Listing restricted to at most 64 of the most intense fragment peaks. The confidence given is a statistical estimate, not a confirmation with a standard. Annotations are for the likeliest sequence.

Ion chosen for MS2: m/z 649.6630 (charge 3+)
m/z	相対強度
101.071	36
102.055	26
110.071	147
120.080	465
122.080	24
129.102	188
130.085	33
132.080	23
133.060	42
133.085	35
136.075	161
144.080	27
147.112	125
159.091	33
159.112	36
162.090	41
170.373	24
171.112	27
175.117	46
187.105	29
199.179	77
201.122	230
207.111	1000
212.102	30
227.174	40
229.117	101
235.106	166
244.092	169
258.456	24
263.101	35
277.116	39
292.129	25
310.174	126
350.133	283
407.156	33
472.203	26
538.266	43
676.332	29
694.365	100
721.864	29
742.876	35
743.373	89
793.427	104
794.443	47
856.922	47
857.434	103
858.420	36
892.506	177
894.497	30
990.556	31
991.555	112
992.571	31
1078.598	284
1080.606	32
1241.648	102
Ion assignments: 147.112 y1, 310.174 y2, 538.266 y4, 694.365 y5, 793.427 y6, 892.506 y7, 1078.598 y9, 1241.648 y10, 742.876 y12^2, 856.922 y14^2, 235.106 b2, 350.133 b3, 129.102 y1-H2O, 130.085 y1-NH3, 207.111 a2, 159.112 int(SV-CO), 187.105 int(SV), 201.122 int(DI-CO), 229.117 int(DI), 244.092 int(DQ), 263.101 int(FD), 292.129 int(QY), 407.156 int(DQY), 472.203 int(DIDQ), 101.071 immonium Q, 120.080 immonium F, 136.075 immonium Y
Match: SFDIDQYSVVVRPMYK - 99%
Mods: none
Share of listed intensity explained: 77%
From protein: Maltoporin (lamB, Q56652)
Position in protein: 312-327
Taxon: Vibrio cholerae
Residues the ladder does not order: S1-F2, D5-Q6, S8-V9, P13-M14

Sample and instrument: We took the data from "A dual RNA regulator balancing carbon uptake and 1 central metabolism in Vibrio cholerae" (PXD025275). Sample source (organism): Vibrio cholerae O1 biovar El Tor str. N16961. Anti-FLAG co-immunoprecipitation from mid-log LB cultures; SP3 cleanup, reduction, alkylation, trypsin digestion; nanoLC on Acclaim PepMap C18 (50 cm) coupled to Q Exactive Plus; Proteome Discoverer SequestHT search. The digesting enzyme was trypsin. Instrument = Q Exactive Plus; fragmentation = HCD.